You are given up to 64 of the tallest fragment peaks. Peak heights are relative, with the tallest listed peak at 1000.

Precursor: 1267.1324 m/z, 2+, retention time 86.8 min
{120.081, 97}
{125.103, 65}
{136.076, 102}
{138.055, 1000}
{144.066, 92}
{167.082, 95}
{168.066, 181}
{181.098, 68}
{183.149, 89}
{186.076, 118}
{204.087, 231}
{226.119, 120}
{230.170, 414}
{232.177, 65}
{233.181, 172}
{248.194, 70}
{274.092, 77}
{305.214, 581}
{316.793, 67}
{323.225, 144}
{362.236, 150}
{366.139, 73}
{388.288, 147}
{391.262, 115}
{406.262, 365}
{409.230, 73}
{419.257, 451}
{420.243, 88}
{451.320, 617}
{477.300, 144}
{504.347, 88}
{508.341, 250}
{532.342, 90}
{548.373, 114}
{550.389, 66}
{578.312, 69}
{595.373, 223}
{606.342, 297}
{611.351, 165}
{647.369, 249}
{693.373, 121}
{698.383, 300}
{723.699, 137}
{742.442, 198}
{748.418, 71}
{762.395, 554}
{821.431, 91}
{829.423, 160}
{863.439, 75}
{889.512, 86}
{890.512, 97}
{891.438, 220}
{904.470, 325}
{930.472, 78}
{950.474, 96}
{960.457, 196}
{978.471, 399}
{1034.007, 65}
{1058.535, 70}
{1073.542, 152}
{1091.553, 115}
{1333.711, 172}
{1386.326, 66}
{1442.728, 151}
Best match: [TMTpro]-NIDDESLPSSIQTMSC[Carbamidomethyl]K[TMTpro] (fairly high)
Modifications: a TMTpro tag on the N-terminus, carbamidomethylation on C16 and a TMTpro tag on K17; From protein: Transformation/transcription domain-associated protein (Trrap, A0A1D5RLL4); Precursor neutral mass: 2532.250 Da; Order not shown by the fragments: P8-I11
Assigned peaks: y_1 = 451.320 | tag ion = 305.214 | b_4 = 762.395 | b_1 = 419.257 | b_6 = 978.471 | y_3 = 698.383 | b_3 = 647.369 | b_5 = 891.438 | b_6-H2O = 960.457 | y_2 = 611.351 | y_4 = 829.423 | b_7-H2O = 1073.542 | y_10 = 1442.728 | b_7 = 1091.553 | a_1 = 391.262 | a_6 = 950.474 | b_2 = 532.342 | a_2 = 504.347 | y_5 = 930.472 | a_5 = 863.439 | y_6 = 1058.535

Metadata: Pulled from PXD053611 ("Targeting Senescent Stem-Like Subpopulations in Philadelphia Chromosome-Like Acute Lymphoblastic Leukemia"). Sampled organism(s): Mus musculus. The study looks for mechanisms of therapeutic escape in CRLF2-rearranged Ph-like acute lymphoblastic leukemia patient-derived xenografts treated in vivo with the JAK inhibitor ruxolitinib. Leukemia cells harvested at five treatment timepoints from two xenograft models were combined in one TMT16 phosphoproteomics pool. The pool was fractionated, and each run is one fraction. The sample: run type: fraction series; material: leukemia cells from xenograft; health: CRLF2-rearranged Ph-like B-cell acute lymphoblastic leukemia; treatment: ruxolitinib in vivo; extract: TiO2 phosphopeptide enrichment; mixed channels: ruxolitinib 0, 3, 7, 28, 56 days in two xenograft models; fraction: 20. Proteins were cut into peptides with trypsin. Recorded with HCD fragmentation (instrument: Q Exactive HF).